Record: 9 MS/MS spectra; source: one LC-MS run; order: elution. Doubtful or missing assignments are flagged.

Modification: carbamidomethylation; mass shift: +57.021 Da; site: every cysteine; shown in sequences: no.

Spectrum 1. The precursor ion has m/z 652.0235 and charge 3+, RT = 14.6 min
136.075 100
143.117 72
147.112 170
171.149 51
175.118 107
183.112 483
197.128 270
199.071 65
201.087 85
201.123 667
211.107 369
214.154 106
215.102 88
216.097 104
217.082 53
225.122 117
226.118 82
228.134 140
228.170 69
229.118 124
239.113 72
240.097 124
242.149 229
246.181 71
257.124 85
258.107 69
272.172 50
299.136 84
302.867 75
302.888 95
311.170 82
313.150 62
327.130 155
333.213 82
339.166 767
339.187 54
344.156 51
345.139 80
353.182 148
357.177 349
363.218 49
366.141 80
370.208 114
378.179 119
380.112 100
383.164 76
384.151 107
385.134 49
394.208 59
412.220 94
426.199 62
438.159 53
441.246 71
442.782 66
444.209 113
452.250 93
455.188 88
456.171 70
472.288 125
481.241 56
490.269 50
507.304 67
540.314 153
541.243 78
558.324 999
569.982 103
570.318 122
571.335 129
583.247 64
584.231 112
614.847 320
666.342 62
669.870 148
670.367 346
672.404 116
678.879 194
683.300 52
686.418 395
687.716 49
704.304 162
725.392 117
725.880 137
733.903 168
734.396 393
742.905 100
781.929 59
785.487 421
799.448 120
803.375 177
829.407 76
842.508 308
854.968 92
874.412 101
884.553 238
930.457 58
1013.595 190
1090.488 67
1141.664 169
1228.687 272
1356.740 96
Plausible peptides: {"EVQLQQSGAEVVKPGASVK": "more likely than not, 75%"}
Measured neutral mass: 1953.049 Da
What each peak is: 558.324 (y6), 339.166 (b3-H2O), 201.123 (a2), 785.487 (y8), 686.418 (y7), 734.396 (y15-NH3++), 211.107 (b2-H2O), 357.177 (b3), 670.367 (y14-NH3++), 614.847 (y13++), 1228.687 (y13), 884.553 (y9), 242.149 (int. QL), 678.879 (y14++), 1013.595 (y10), 147.112 (y1), 1141.664 (y12), 733.903 (y15-H2O++), 540.314 (y6-H2O), 669.870 (y14-H2O++), 228.134 (int. VQ), 571.335 (y12++), 229.118 (b2), 240.097 (int. GAE-H2O), 799.448 (y16++), 370.208 (int. QLQ), 214.154 (int. QL-CO), 216.097 (int. QS), 742.905 (y15++), 1356.740 (y14), 412.220 (int. PGASV), 452.250 (b4-H2O), 854.968 (y17-NH3++), 201.087 (int. AE), 257.124 (int. QQ), 333.213 (y3), 226.118 (int. PGA), 345.139 (int. SGAE), 246.181 (y2), 258.107 (int. GAE), 228.170 (y2-H2O), 507.304 (y10++), 442.782 (y9++), 313.150 (int. PGAS), 344.156 (int. QQS)

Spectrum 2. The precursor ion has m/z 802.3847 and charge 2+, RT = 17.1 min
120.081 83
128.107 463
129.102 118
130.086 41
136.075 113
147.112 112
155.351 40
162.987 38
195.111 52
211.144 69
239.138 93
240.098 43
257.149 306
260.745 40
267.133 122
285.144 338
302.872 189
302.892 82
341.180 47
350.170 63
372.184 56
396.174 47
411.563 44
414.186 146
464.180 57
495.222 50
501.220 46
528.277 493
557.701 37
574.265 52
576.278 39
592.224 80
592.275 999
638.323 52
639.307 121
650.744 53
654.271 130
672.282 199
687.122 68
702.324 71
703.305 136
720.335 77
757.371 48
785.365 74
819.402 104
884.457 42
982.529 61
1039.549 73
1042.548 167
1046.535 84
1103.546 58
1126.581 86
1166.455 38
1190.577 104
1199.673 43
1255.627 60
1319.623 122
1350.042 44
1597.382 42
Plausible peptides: {"(ac)-LEESGGGLVQPGGSM(ox)K": "about even, 55%", "(ac)-IEESGGGLVQPGGSM(ox)K": "less likely, 20%", "(ac)-LEESGGGLVQP(ox)GGSMK": "less likely, 5%"}
Measured neutral mass: 1602.755 Da
What each peak is (first sequence): 592.275 (y6), 528.277 (y6-CH4SO), 128.107 (a1), 285.144 (b2), 257.149 (a2), 672.282 (b7), 414.186 (b3), 703.305 (y7-NH3), 654.271 (b7-H2O), 1319.623 (y14), 267.133 (b2-H2O), 129.102 (y1-H2O), 147.112 (y1), 819.402 (y8), 1190.577 (y13), 1126.581 (y13-CH4SO), 1046.535 (y11), 720.335 (y7), 785.365 (b8), 1039.549 (y12-CH4SO), 702.324 (y7-H2O), 982.529 (y11-CH4SO), 1255.627 (y14-CH4SO), 1103.546 (y12), 574.265 (y6-H2O), 495.222 (y5), 757.371 (a8), 396.174 (b3-H2O), 501.220 (b4), 130.086 (y1-NH3)

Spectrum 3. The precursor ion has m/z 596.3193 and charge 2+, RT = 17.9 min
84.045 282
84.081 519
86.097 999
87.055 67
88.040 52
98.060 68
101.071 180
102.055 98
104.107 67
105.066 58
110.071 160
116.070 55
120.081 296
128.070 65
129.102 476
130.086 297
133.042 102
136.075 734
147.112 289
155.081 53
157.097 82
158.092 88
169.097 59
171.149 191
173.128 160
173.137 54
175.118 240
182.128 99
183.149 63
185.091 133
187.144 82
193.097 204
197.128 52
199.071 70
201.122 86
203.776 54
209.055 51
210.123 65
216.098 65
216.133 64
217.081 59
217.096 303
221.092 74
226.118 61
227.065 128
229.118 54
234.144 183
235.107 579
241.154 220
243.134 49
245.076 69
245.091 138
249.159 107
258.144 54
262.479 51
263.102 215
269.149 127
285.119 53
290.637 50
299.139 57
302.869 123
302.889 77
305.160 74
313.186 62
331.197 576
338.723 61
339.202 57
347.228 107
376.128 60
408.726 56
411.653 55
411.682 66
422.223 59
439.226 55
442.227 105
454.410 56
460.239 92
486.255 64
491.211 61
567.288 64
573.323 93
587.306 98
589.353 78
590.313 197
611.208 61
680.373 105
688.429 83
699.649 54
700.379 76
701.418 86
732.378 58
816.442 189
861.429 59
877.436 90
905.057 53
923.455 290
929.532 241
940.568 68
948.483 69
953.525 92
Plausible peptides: {"(ac)-GYLDKLEPSK": "highly likely, 85%"}
Modifications: acetylation on the N-terminus
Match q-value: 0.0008
Protein: ATP synthase F(1) complex subunit alpha, mitochondrial (Atp5f1a, Q03265)
Organism: Mus musculus
Measured neutral mass: 1190.624 Da
What each peak is: 86.097 (immonium L/I), 136.075 (immonium Y), 235.107 (a2), 331.197 (y3), 84.081 (immonium K-NH3), 129.102 (y1-H2O), 130.086 (y1-NH3), 147.112 (y1), 84.045 (immonium E-H2O), 929.532 (y8), 263.102 (b2), 816.442 (y7), 234.144 (y2), 245.091 (b2-H2O), 442.227 (y4-H2O), 587.306 (precursor-H2O++), 102.055 (immonium E), 573.323 (y5), 460.239 (y4), 701.418 (y6), 216.133 (y2-H2O), 486.255 (int. DKLE), 313.186 (y3-H2O), 491.211 (b4), 861.429 (b7), 408.726 (y7++), 88.040 (immonium D)

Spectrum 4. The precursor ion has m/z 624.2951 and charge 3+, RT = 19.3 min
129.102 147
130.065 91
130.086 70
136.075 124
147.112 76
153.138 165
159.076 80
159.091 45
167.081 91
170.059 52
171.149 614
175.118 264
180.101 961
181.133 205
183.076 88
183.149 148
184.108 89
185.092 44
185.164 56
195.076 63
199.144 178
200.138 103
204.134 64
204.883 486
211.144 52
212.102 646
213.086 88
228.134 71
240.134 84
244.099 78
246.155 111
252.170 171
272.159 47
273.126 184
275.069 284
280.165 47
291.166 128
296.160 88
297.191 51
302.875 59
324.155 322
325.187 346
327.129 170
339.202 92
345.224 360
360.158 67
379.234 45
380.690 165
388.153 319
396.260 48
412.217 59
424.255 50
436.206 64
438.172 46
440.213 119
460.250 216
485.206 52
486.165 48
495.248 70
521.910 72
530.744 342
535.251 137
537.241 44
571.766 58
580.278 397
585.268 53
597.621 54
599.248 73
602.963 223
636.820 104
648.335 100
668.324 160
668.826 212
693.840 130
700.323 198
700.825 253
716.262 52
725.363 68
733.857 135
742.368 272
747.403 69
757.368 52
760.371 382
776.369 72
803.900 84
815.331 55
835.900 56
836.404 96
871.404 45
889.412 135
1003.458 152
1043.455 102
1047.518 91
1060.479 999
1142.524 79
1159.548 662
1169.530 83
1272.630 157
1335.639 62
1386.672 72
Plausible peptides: {"(fo)-IMDPNIVGNEHYDVAR": "highly likely, 85%"}
Modifications: formylation on the N-terminus
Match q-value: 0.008
Protein: ATP synthase F(1) complex catalytic subunit beta, mitochondrial (Atp5f1b, P56480)
Organism: Mus musculus
Measured neutral mass: 1869.863 Da
What each peak is: 1060.479 (y9), 1159.548 (y10), 580.278 (y10++), 760.371 (y6), 345.224 (y3), 325.187 (int. PNI), 530.744 (y9++), 388.153 (b3), 742.368 (y13++), 175.118 (y1), 460.250 (y4), 273.126 (b2), 327.129 (int. DPN), 380.690 (y6++), 1272.630 (y11), 1003.458 (y8), 733.857 (y13-NH3++), 889.412 (y7), 693.840 (y12++), 136.075 (immonium Y), 440.213 (int. DPNI), 246.155 (y2), 636.820 (y11++), 1043.455 (y9-NH3), 1142.524 (y10-NH3), 599.248 (b5), 1386.672 (y12), 495.248 (y13+++), 360.158 (a3), 436.206 (y7-H2O++), 571.766 (y10-NH3++), 485.206 (b4), 424.255 (int. PNIV), 438.172 (int. GNEH), 871.404 (y7-H2O)

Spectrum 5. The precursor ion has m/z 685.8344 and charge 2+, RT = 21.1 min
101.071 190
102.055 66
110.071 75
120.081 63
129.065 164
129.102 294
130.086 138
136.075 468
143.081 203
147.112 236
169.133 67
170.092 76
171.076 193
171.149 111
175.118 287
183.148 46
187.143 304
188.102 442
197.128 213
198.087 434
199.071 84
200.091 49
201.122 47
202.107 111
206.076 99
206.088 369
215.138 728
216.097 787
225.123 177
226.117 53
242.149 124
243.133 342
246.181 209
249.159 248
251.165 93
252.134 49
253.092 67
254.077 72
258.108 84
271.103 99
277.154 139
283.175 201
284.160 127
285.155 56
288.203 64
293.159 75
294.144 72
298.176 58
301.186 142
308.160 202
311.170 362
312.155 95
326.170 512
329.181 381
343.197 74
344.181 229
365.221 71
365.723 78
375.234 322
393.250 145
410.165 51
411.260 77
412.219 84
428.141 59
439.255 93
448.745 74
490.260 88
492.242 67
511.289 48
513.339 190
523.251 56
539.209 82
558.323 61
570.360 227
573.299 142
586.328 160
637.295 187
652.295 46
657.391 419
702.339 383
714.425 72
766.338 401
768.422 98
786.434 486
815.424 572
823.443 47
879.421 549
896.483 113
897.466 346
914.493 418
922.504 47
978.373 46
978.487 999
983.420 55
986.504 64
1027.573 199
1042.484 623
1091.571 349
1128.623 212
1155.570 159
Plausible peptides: {"NTLYLEM(ox)S(fo)SLR": "more likely than not, 80%", "NTLYLEM(ox)SS(fo)LR": "less likely, 10%"}
The site of the modification is ambiguous.
Measured neutral mass: 1369.654 Da
What each peak is (first sequence): 978.487 (y8-CH4SO), 216.097 (b2), 1042.484 (y8), 815.424 (y7-CH4SO), 879.421 (y7), 136.075 (immonium Y), 188.102 (a2), 198.087 (b2-H2O), 766.338 (y6), 702.339 (y6-CH4SO), 329.181 (b3), 311.170 (b3-H2O), 1091.571 (y9-CH4SO), 375.234 (y3), 175.118 (y1), 637.295 (y5), 1155.570 (y9), 573.299 (y5-CH4SO), 301.186 (a3), 312.155 (b3-NH3), 490.260 (y4), 199.071 (b2-NH3), 492.242 (b4), 102.055 (immonium E), 288.203 (y2)

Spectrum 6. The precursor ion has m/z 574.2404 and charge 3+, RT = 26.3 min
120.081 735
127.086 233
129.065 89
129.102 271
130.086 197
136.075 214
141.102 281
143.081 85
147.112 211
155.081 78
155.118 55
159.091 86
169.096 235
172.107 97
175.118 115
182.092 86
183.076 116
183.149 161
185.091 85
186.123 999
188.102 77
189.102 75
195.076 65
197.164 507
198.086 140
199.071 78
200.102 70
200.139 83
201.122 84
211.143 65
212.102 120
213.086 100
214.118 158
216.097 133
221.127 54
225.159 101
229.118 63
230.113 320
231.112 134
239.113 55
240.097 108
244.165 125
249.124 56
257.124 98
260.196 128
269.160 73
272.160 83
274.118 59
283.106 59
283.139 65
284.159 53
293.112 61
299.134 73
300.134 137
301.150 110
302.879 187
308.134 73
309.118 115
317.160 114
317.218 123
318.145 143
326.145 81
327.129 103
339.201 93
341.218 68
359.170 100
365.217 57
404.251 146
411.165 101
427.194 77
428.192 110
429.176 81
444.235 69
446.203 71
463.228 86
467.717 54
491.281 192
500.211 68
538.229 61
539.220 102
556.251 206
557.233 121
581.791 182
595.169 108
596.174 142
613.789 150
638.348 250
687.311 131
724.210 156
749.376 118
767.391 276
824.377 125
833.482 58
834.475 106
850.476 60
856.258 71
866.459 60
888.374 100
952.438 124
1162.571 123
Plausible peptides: {"NVQAEEMVEFSSGLK plus an iron(III) ion in place of three protons (+52.911 Da), site not determined": "highly likely, 90%"}
Protein: ATP synthase F(1) complex subunit alpha, mitochondrial (Atp5f1a, Q03265)
Organism: Mus musculus
Measured neutral mass: 1719.699 Da
What each peak is: 186.123 (a2), 120.081 (immonium F), 767.391 (y7), 129.102 (y1-H2O), 638.348 (y6), 147.112 (y1), 130.086 (y1-NH3), 491.281 (y5), 214.118 (b2), 724.210 (b6), 404.251 (y4), 260.196 (y2), 317.218 (y3), 749.376 (y7-H2O), 595.169 (b5), 866.459 (y8)

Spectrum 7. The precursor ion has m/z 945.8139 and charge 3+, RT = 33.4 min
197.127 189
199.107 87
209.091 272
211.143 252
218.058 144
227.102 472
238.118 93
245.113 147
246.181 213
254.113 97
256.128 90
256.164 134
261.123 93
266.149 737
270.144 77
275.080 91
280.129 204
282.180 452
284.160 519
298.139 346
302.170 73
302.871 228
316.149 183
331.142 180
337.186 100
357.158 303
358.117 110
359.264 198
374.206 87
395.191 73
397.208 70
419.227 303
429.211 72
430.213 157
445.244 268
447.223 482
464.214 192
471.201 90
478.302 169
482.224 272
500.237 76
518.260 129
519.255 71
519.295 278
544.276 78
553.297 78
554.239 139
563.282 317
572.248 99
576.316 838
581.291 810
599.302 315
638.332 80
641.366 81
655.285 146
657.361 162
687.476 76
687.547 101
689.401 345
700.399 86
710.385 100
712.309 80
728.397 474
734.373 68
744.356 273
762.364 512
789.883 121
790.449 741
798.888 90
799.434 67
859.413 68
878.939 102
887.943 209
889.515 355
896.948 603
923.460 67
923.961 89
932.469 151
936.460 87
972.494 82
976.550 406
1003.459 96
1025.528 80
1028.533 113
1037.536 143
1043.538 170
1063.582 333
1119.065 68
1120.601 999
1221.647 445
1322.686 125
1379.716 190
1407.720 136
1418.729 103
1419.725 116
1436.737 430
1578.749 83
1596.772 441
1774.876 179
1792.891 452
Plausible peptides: {"(ac)-TTAPSVYPLAPVCGGTTGSSVTLGCLVK": "about even, 60%"}
Measured neutral mass: 2834.420 Da
What each peak is: 1120.601 (y11), 576.316 (y5), 581.291 (b6-H2O), 790.449 (y7), 266.149 (int. PSV-H2O), 896.948 (y18++), 284.160 (int. PSV), 762.364 (b7), 447.223 (int. PSVY), 227.102 (b2-H2O), 282.180 (int. PLA), 1792.891 (y18), 1221.647 (y12), 1596.772 (y16), 1436.737 (y15), 976.550 (y9), 889.515 (y8), 298.139 (b3-H2O), 689.401 (y6), 1063.582 (y10), 599.302 (b6), 357.158 (int. PVC), 519.295 (y4), 744.356 (b7-H2O), 482.224 (b5-H2O), 445.244 (int. YPLA), 211.143 (int. PL), 246.181 (y2), 887.943 (y18-H2O++), 359.264 (y3), 1379.716 (y14), 197.127 (int. PV), 316.149 (b3), 331.142 (int. LGC), 1774.876 (y18-H2O), 1043.538 (b10), 478.302 (int. PLAPV), 657.361 (int. PSVYPL), 430.213 (int. GCLV), 932.469 (y19++), 245.113 (b2), 218.058 (int. CG), 1037.536 (y21++), 1322.686 (y13), 789.883 (y16-H2O++), 1419.725 (y15-H2O isotope), 1028.533 (y21-H2O++), 1418.729 (y15-H2O), 572.248 (int. PVCGGT), 238.118 (int. APS-H2O), 261.123 (int. YP), 275.080 (int. CGG), 471.201 (int. PVCGG), 798.888 (y16++), 256.128 (int. APS), 923.961 (y19-NH3++), 374.206 (int. YPL), 1578.749 (y16-H2O), 972.494 (b9), 1025.528 (b10-H2O), 638.332 (int. PLAPVC), 544.276 (int. PSVYP), 270.144 (int. TAP), 500.237 (b5), 395.191 (b4-H2O), 1119.065 (y22++), 859.413 (b8), 734.373 (a7), 923.460 (y19-H2O++)

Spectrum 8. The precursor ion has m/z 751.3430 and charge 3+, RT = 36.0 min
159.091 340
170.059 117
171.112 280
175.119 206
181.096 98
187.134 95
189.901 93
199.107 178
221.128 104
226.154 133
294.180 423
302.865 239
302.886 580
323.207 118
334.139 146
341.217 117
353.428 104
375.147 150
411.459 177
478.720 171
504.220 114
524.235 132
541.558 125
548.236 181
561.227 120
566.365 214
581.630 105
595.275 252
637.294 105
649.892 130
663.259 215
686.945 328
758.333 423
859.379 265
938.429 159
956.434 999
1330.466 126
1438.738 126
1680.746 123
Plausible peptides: {"WMGWINTYSGVPTYADDFK as its M+1 isotope": "highly likely, 90%"}
Modifications: none
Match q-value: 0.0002
Protein: Immunoglobulin heavy variable V9-3 (Ighv9-3, A0A0B4J1J5)
Organism: Mus musculus
Measured neutral mass: 2251.007 Da (M+1 peak)
What each peak is: 956.434 (y8), 294.180 (y2), 758.333 (y6), 159.091 (immonium W), 171.112 (int. PT-CO), 859.379 (y7), 595.275 (y5), 663.259 (int. PTYADD), 548.236 (int. PTYAD), 199.107 (int. PT), 478.720 (y8++), 938.429 (y8-H2O), 375.147 (b3), 524.235 (y4), 561.227 (b4), 181.096 (int. PT-H2O)

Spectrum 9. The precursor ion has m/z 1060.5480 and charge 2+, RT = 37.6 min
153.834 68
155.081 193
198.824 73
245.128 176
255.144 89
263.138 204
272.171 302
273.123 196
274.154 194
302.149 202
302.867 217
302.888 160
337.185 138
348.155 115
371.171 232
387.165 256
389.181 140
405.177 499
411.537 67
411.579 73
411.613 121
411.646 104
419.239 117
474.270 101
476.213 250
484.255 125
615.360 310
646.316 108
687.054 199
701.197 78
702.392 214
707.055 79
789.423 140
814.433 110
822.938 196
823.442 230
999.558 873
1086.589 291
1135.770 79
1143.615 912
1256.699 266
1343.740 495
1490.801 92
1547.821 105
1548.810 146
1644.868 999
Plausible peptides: {"(ac)-TFGGAPGFSLGSPLSSPVFPR": "highly likely, 90%"}
Modifications: acetylation on the N-terminus
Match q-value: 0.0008
Protein: Desmin (Des, P31001)
Organism: Mus musculus
Measured neutral mass: 2119.081 Da
What each peak is: 1644.868 (y16), 1143.615 (y11), 999.558 (y9), 405.177 (b4), 1343.740 (y13), 615.360 (y5), 272.171 (y2), 1086.589 (y10), 1256.699 (y12), 387.165 (b4-H2O), 476.213 (b5), 823.442 (y16++ isotope), 702.392 (y6), 263.138 (a2), 302.149 (int. PGF), 822.938 (y16++), 273.123 (b2-H2O), 155.081 (int. PG), 245.128 (int. FP), 789.423 (y7), 389.181 (int. PGFS), 419.239 (y3), 348.155 (b3), 814.433 (y16-NH3++), 1547.821 (y15), 1490.801 (y14), 255.144 (y2-NH3)

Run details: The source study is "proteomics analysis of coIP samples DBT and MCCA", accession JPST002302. The biological source of the sample is Mus musculus. Conditions of this sample: genotype: wild type; treatment: IgG control pull-down. Cleaved with trypsin. Instrument: Q Exactive (fragmentation by HCD).